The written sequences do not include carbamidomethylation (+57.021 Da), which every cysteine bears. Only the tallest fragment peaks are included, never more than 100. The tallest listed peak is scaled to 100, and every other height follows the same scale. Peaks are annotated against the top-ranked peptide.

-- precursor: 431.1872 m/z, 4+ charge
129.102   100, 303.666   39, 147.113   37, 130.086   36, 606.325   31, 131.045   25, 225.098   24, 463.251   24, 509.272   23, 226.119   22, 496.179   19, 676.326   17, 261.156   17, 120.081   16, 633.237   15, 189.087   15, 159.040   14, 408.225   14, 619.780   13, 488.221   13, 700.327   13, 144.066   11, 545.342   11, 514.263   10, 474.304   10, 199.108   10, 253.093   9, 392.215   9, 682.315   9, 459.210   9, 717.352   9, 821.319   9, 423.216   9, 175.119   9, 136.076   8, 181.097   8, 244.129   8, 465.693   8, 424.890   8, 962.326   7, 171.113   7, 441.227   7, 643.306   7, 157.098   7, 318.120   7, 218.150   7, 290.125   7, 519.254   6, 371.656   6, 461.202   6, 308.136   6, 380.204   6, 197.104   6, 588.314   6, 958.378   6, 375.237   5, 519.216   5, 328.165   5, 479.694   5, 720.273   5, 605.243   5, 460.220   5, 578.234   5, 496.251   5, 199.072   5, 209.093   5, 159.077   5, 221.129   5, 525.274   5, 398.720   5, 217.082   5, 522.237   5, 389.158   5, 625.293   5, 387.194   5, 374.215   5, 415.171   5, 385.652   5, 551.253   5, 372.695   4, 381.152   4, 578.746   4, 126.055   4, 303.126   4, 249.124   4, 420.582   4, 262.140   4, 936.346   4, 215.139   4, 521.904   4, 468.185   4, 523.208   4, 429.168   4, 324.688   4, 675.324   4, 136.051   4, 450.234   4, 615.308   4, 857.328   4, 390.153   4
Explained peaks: 147.11 = y1 | 261.16 = y2 | 408.23 = y3 | 509.27 = y4 | 606.33 = y5 | 303.67 = y5²⁺ | 551.25 = y9²⁺ | 619.78 = y10²⁺ | 459.21 = y11³⁺ | 488.22 = y12³⁺ | 521.90 = y13³⁺ | 159.04 = b1 | 129.10 = y1-H2O | 130.09 = y1-NH3 | 244.13 = y2-NH3 | 588.31 = y5-H2O | 962.33 = b8-NH3 | 131.05 = a1 | 381.15 = int HDQ | 390.15 = int HHD | 460.22 = int PTFN | 496.18 = int HDQD | 120.08 = imm. F | 522.24 = y13³⁺ 13C
Potential peptides: {"[Carbamyl]-DTSHHDQDHPTFNK": "99%"}
Modified residues: carbamylation on the N-terminus
Elemental formula: C71H100N24O27
Matched intensity: 45%
Cleavages seen: 10 of 13
From protein: Alpha-1-antitrypsin (SERPINA1, P01009)

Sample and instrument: The sample derives from Homo sapiens. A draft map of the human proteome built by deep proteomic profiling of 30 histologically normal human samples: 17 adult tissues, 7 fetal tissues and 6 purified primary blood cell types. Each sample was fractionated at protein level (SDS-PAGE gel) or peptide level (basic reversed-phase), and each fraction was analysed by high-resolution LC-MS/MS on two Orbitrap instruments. Sample details: clinical group: histologically normal; time: fetal; material: gut; extract: basic reversed-phase peptide fractionation; method: basic reversed-phase fractionation, LTQ Orbitrap Elite; fraction: 09. Fragmented using HCD.